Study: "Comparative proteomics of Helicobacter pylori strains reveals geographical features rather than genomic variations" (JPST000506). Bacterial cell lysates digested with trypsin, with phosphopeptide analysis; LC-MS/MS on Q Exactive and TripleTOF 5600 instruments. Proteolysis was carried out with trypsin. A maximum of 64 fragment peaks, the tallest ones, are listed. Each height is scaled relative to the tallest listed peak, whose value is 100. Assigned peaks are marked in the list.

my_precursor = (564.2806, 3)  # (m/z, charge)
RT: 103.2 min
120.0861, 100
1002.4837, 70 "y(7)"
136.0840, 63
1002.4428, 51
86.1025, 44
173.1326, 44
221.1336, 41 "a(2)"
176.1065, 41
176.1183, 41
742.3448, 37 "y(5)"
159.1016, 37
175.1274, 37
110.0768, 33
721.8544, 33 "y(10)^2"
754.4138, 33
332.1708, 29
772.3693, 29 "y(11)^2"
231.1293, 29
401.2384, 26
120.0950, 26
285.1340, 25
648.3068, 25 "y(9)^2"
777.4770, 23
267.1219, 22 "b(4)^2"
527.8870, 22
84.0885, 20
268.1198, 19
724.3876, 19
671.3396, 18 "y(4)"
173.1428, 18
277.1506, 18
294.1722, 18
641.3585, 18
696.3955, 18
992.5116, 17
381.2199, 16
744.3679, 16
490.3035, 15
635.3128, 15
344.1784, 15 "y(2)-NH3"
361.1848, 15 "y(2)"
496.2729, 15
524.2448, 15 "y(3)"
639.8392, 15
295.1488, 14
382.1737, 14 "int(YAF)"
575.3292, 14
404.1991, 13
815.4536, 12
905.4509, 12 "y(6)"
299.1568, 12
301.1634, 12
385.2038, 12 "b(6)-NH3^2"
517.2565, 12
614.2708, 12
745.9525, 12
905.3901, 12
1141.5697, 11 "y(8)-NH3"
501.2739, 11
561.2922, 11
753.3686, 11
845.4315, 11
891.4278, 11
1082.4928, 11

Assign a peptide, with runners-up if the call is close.
FTFHRPYAFYWR, almost certain